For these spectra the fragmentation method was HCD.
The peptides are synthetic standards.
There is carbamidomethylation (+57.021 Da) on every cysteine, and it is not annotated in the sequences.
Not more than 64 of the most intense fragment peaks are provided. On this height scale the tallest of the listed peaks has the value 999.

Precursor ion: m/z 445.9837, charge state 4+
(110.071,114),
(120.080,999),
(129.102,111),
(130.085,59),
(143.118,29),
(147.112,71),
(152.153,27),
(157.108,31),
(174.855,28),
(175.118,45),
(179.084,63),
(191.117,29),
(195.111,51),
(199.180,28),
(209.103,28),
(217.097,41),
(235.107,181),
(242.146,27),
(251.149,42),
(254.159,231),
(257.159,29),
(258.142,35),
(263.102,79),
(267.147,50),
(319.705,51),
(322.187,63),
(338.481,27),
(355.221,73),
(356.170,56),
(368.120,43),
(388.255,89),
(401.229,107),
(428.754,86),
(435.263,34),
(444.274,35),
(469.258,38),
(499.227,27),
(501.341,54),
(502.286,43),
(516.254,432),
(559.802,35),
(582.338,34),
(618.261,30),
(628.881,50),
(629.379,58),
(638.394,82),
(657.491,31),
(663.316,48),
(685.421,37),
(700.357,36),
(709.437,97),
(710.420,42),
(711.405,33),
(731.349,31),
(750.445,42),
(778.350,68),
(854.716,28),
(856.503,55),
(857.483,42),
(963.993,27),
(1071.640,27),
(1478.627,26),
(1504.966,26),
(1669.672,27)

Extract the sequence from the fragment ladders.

At charge 4+, a precursor m/z of 445.9837 gives a neutral mass of 1779.906 Da.

Series: y; read from: C-terminus; start: water plus a proton (19.018):
y1 147.112: +128.094 = K
y3 388.255: +241.143 = possibly L/I + Q
y4 501.341: +113.086 = L/I
y5 638.394: +137.053 = H
y6 709.437: +71.043 = A
y7 856.503: +147.066 = F
Step from the final y ion to the whole peptide (MH+): 924.41 = residues not identified by this step

Start at 1.007 (a proton) and follow the b series from the N-terminus:
b2 254.159: +253.152 = possibly P + R
b3 401.229: +147.070 = F
b4 516.254: +115.025 = D
b5 663.316: +147.062 = F
b6 778.350: +115.034 = D

Across the two ladders, b 778.350 to the complement of y 856.503: 147.07 = F

These steps get as far as [253.152]FDFDFFAHL[241.143]K, leaving the gaps open. L is written for L/I.

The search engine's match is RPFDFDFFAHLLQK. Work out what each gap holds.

Gap 253.152 -> RP (253.154)
Gap 241.143 -> LQ (241.143)
The whole peptide comes to 1779.910 Da, against 1779.906 measured.

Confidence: very strong, 99%
Fragment annotation: 147.112 (y1+) | 388.255 (y3+) | 501.341 (y4+) | 638.394 (y5+) | 319.705 (y5++) | 709.437 (y6+) | 355.221 (y6++) | 856.503 (y7+) | 428.754 (y7++) | 502.286 (y8++) | 559.802 (y9++) | 254.159 (b2+) | 401.229 (b3+) | 516.254 (b4+) | 663.316 (b5+) | 778.350 (b6+) | 129.102 (y1-H2O+) | 130.085 (y1-NH3+) | 257.159 (y2-H2O+) | 258.142 (y2-NH3+) | 499.227 (b4-NH3+) | 209.103 (int(AH)) | 235.107 (int(FD-CO)) | 251.149 (int(HL)) | 263.102 (int(FD)) | 322.187 (int(AHL)) | 356.170 (int(FAH)) | 469.258 (int(FAHL)) | 110.071 (immonium H) | 120.080 (immonium F)